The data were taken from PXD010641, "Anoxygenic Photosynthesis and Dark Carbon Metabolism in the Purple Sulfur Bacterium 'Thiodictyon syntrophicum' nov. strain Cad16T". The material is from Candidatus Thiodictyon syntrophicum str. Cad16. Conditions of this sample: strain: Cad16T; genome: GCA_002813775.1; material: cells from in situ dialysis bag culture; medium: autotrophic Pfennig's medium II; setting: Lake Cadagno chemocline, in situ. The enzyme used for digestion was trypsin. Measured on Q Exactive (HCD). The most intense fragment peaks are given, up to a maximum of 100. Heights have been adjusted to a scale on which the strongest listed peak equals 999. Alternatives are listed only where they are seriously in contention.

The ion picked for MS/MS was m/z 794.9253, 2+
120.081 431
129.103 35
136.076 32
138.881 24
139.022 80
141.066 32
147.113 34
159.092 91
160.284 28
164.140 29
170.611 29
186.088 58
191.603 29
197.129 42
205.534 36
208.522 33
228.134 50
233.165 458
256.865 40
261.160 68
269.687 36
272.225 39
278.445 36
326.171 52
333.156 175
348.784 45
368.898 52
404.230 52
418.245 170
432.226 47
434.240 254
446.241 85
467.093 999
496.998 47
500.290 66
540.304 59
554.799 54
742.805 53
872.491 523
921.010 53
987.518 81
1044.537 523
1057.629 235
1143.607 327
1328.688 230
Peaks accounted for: 147.11 is y1 +K, 434.24 is y3 +TW, 872.49 is y7, 987.52 is y8 +D, 1044.54 is y9 +G, 1143.61 is y10 +V, 1328.69 is y13 +GGA, 261.16 is b2 +FL, 446.24 is b5 +GGA, 129.10 is y1-H2O, 233.17 is a2, 418.25 is a5, 186.09 is internal GGA, 197.13 is internal PV, 228.13 is internal LGG, 326.17 is internal PVE, 540.30 is internal PVEIT, 120.08 is immonium F, 159.09 is immonium W
Hits:
  FLGGAVGDPVEITWK, probability 99%
Error: +4.0 ppm; Matched intensity: 60%; Backbone bonds with an ion: 7 of 14; Neutral mass: 1587.836 Da